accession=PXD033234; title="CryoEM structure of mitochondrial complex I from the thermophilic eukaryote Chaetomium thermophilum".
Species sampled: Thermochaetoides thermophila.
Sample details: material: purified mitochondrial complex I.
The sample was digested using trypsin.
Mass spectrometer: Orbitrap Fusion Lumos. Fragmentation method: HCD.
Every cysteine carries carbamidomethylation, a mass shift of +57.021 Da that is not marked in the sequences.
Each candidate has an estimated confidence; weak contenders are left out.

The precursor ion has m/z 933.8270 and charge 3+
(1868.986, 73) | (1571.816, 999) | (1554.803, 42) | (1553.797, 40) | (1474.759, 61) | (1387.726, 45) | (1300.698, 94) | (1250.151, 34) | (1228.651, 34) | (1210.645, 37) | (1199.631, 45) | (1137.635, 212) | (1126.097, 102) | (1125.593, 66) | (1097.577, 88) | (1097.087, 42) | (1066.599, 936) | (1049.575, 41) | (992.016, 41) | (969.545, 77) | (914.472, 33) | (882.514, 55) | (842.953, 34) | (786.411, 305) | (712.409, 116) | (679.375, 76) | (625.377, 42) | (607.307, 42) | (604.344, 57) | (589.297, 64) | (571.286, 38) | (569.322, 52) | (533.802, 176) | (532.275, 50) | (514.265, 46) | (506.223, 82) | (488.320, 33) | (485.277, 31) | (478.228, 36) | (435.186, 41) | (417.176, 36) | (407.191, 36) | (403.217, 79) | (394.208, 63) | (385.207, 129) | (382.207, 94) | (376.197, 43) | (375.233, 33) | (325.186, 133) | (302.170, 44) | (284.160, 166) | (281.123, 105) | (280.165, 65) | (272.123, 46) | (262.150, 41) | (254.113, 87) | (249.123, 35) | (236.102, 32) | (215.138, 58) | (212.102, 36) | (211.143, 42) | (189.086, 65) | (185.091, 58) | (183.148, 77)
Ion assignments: 262.150 [y2 +SR]; 375.233 [y3 +L]; 488.320 [y4 +L]; 625.377 [y5 +H]; 712.409 [y6 +S]; 882.514 [y8 +GI]; 969.545 [y9 +S]; 485.277 [y9++]; 1066.599 [y10 +P]; 533.802 [y10++]; 1137.635 [y11 +A]; 569.322 [y11++]; 1300.698 [y12 +Y]; 1387.726 [y13 +S]; 1474.759 [y14 +S]; 1571.816 [y15 +P]; 786.411 [y15++]; 842.953 [y16++ +I]; 1868.986 [y18 +PS]; 992.016 [y19++ +N]; 1097.087 [y21++ +PI]; 1125.593 [y22++ +G]; 189.086 [b2 +TS]; 302.170 [b3 +L]; 403.217 [b4 +T]; 607.307 [b6 +FG]; 1228.651 [b12]; 1049.575 [y10-NH3]; 1553.797 [y15-H2O]; 284.160 [b3-H2O]; 385.207 [b4-H2O]; 532.275 [b5-H2O]; 589.297 [b6-H2O]; 1210.645 [b12-H2O]; 183.148 [int(PI-CO)]; 185.091 [int(PS)]; 211.143 [int(PI)]; 212.102 [int(NP)]; 215.138 [int(LT)]; 249.123 [int(TF)]; 254.113 [int(PSS-H2O)]; 272.123 [int(PSS)]; 325.186 [int(PIN)]; 382.207 [int(GPIN)]; 435.186 [int(PSSY)]; 506.223 [int(PSSYA)]; 1126.097 [y22++ 13C]; 1554.803 [y15-H2O 13C]
Suggested sequence: TSLTFGPINPSIPSSYAPSGISHLLSR
Conf.: 99%
Other possibilities: none close
Monoisotopic mass: 2798.4603 Da
Precursor mass error: -0.4 ppm
Explained intensity: 86%
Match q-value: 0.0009
From protein: Iron-sulfur cluster assembly factor IBA57 homolog, mitochondrial (CTHT_0070650, G0SHN3)
Residues: 64-90
Species: Chaetomium thermophilum
Measured neutral mass: 2798.459 Da